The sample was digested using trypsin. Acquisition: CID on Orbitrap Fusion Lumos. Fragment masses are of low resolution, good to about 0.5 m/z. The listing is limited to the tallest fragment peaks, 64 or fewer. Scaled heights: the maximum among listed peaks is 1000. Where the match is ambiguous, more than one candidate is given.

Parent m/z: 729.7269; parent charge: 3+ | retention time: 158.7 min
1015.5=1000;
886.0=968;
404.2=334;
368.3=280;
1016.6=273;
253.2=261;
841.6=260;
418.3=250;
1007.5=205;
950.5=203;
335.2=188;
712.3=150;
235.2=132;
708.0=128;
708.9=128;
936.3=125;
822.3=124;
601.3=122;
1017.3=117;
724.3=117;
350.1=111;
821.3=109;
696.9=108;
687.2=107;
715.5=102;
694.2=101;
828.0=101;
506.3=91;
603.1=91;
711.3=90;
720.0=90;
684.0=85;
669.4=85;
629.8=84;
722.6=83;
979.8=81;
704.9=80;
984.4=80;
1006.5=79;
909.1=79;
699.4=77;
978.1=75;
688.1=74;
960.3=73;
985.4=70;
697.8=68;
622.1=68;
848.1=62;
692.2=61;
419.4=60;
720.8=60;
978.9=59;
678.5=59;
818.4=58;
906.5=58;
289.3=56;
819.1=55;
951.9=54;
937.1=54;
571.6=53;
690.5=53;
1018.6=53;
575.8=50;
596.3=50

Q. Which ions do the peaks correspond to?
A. y_3+ (289.3), y_4+ (418.3), y_10++ (684.0), y_13++ (841.6), b_2+ (506.3), b_5+ (821.3), b_6+ (984.4), b_10++ (828.0), b_11++ (886.0), b_12++ (950.5), b_14++ (1007.5), y_4+ M+1 (419.4)

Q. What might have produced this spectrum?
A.
- [TMT6plex]-FESEVYILSK[TMT6plex]DEGGR, probability 99%

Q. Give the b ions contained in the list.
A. b2, b5, b6, b10, b11, b12 and b14.

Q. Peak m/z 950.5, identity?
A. Peak m/z 950.5 -> b_12++: the first 12 residues (FESEVYILSKDE), charge 2+.

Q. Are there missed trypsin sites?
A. 1, namely after K10.

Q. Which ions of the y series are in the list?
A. y3, y4, y10 and y13.